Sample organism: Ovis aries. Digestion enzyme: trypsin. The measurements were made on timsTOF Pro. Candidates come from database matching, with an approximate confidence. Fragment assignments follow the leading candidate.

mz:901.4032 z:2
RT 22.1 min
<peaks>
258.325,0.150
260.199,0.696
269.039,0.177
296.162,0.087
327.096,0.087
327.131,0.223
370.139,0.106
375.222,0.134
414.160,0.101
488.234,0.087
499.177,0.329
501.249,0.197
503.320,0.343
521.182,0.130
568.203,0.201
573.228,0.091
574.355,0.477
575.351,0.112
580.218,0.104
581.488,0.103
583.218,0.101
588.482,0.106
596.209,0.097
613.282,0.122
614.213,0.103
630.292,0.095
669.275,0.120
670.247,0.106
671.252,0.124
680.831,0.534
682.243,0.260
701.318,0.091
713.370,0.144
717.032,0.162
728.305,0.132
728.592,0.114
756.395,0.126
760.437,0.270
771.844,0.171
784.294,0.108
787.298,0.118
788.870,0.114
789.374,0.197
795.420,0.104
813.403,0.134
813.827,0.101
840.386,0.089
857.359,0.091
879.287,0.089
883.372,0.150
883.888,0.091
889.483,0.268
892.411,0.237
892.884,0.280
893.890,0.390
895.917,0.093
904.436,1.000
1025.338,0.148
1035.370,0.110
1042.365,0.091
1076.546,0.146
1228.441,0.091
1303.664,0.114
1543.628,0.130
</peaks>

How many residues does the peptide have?
16 amino acid residues.

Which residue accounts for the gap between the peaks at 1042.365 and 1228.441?
With a residue mass of 186.079, tryptophan (W) matches the gap of 186.076.

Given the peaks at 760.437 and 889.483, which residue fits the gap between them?
Gap: 129.046 | Match: glutamate (E) | Residue mass: 129.043

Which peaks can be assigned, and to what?
y2 +LK at 260.199, y3 +D at 375.222, y4 +K at 503.320, y5 +A at 574.355, y6 +W at 760.437, y7 +E at 889.483, y12++ at 680.831, y14++ +TD at 788.870, b3 +[Gln->pyro-Glu]-QNT at 327.131, b5 +DG at 499.177, b8 +NNG at 784.294, b10 +EE at 1042.365, b11 +W at 1228.441, y8-NH3++ at 501.249, b10-NH3 at 1025.338, p-H2O++ at 892.411, p-NH3++ at 892.884, y14++ isotope at 789.374

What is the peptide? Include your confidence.
[Gln->pyro-Glu]-QNTDGNNGEEWAKDLK - almost certain

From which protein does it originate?
Signal recognition particle receptor subunit beta (JEQ12_001804, A0A836AQP3), residues 1244 to 1259; number of other genes with the same peptide: 1.

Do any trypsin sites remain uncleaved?
The peptide has 1, after K13.

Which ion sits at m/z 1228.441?
That peak, m/z 1228.441, is b11: the first 11 residues (QNTDGNNGEEW), charge 1+.